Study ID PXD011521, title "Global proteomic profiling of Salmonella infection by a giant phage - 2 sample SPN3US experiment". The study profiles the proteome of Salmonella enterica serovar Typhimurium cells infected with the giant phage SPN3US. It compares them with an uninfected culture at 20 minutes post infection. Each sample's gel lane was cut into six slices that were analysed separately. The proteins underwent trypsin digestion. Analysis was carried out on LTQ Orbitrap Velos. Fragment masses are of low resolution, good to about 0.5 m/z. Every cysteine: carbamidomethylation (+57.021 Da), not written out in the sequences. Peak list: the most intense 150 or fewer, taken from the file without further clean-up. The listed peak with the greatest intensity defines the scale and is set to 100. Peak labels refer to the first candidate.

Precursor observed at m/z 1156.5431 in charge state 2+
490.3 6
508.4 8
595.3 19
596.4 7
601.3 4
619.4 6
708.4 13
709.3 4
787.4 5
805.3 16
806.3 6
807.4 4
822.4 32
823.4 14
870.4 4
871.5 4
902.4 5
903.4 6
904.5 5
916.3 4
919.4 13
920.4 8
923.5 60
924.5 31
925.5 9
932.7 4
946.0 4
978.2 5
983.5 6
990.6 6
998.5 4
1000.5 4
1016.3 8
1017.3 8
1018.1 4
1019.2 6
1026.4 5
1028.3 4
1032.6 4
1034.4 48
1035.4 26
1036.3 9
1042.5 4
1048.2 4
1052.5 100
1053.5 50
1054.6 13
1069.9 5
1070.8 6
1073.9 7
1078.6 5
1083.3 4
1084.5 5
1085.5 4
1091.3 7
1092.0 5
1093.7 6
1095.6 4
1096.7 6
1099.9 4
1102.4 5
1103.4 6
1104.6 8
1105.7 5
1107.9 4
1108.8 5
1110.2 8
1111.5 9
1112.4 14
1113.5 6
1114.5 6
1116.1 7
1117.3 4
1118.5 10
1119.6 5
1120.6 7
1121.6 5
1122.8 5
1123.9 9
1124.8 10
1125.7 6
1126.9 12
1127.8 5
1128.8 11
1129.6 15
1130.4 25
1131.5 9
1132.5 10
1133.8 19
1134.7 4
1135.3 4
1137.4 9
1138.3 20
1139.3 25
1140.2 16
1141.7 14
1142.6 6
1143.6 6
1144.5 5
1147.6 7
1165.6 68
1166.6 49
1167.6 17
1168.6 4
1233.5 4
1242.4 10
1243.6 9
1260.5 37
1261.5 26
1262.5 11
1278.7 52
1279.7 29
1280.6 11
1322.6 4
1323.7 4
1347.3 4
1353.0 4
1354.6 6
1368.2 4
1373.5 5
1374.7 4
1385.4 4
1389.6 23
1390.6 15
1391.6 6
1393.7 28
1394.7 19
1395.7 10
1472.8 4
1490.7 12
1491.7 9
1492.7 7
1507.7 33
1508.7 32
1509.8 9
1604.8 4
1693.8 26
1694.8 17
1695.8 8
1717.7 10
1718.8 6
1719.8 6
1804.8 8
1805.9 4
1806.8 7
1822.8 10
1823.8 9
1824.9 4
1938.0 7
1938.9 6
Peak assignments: y9 = 1052.5, y10 = 1165.6, y8 = 923.5, y11 = 1278.7, y9 M+1 = 1053.5, y10 M+1 = 1166.6, b8 = 1034.4, b10 = 1260.5, y13 = 1507.7, y7 = 822.4, y13 M+1 = 1508.7, y8 M+1 = 924.5, y11 M+1 = 1279.7, y12 = 1393.7, b10 M+1 = 1261.5, b8 M+1 = 1035.4, y14 = 1693.8, b9-NH3 = 1130.4, b11 = 1389.6, y5 = 595.3, y12 M+1 = 1394.7, y14 M+1 = 1694.8, b6 = 805.3, b11 M+1 = 1390.6, y7 M+1 = 823.4, y6 = 708.4, b7 = 919.4, b12 = 1490.7, y15 = 1822.8, b14 = 1717.7, b9-NH3 M+1 = 1131.5, y15 M+1 = 1823.8, b12 M+1 = 1491.7, b8-H2O = 1016.3, b7 M+1 = 920.4, y5 M+1 = 596.4, b14 M+1 = 1718.8, b6 M+1 = 806.3, b5 = 619.4, y6 M+1 = 709.3, b13 = 1604.8, b5-H2O = 601.3
Peptide candidates:
1) MKDDEWNDIIETNLSSVFR, probability 99%
Modifications: none; Error: -3.2 ppm; Bonds covered: 11 of 18; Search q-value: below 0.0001; Neutral mass: 2311.072 Da